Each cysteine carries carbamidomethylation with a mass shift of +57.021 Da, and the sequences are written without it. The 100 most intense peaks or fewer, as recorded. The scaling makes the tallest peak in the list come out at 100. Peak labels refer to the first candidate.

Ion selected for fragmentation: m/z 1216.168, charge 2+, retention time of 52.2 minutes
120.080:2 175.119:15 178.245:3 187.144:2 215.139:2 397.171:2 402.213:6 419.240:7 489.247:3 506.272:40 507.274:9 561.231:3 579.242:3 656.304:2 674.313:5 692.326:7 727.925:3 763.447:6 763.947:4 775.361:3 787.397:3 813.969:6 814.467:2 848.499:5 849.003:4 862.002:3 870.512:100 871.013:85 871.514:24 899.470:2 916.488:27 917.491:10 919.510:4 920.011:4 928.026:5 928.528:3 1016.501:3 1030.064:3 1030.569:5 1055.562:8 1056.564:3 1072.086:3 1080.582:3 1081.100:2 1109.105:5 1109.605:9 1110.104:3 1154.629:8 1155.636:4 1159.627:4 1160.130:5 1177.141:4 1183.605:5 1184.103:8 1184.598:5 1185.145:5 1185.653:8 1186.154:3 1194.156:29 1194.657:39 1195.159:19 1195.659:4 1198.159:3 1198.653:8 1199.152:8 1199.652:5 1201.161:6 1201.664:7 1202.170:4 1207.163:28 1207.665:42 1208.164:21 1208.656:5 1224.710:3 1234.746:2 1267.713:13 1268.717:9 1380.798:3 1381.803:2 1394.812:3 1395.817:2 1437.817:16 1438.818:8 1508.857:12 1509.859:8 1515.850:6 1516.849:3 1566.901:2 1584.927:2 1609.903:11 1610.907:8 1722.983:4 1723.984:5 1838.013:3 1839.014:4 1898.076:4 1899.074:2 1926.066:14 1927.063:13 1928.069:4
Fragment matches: 175.12 y1 +R, 419.24 y3 +PF, 506.27 y4 +S, 916.49 y8, 727.93 y13++, 763.45 y14++ +A, 813.97 y15++ +T, 870.51 y16++ +L, 928.03 y17++ +D, 1030.06 y19++ +GF, 1080.58 y20++ +T, 1109.11 y21++ +G, 1159.63 y22++ +T, 215.14 b2 +IT, 692.33 b7, 1515.85 b15, 1926.07 b19, 402.21 y3-NH3, 489.25 y4-NH3, 899.47 y8-NH3, 1154.63 y10-NH3, 1267.71 y11-NH3, 1380.80 y12-NH3, 1437.82 y13-NH3, 1508.86 y14-NH3, 1609.90 y15-NH3, 1722.98 y16-NH3, 862.00 y16-NH3++, 1838.01 y17-NH3, 919.51 y17-NH3++, 1072.09 y20-NH3++, 674.31 b7-H2O, 787.40 b8-H2O, 1016.50 b11-H2O, 187.14 a2, 1898.08 a19, 1207.16 p-H2O++, 120.08 Imm-F, 507.27 y4 iso1, 763.95 y14++ iso1, 814.47 y15++ iso1, 871.01 y16++ iso1, 871.51 y16++ iso2, 917.49 y8 iso1, 920.01 y17-NH3++ iso1, 928.53 y17++ iso1, 1030.57 y19++ iso1, 1109.61 y21++ iso1, 1110.10 y21++ iso2, 1155.64 y10-NH3 iso1, 1160.13 y22++ iso1, 1207.67 p-H2O++ iso1, 1208.16 p-H2O++ iso2, 1208.66 p-H2O++ iso3, 1268.72 y11-NH3 iso1, 1381.80 y12-NH3 iso1, 1438.82 y13-NH3 iso1, 1509.86 y14-NH3 iso1, 1516.85 b15 iso1, 1610.91 y15-NH3 iso1, 1723.98 y16-NH3 iso1, 1839.01 y17-NH3 iso1, 1899.07 a19 iso1, 1927.06 b19 iso1, 1928.07 b19 iso2
What it could be:
1. ITGTGFDLTAGIIVRPALESPFR, probability 99%
Modifications: none
Molecular formula: C111H179N29O32
Explained intensity: 76%
Backbone bonds with an ion: 13 of 22
Measured neutral mass: 2430.321 Da

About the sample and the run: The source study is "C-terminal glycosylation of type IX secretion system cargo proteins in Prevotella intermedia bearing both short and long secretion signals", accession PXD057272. The sample analysed here came from Prevotella intermedia ATCC 25611 = DSM 20706. Digestion of the proteins employed trypsin. Analysis was carried out on Orbitrap Fusion Lumos.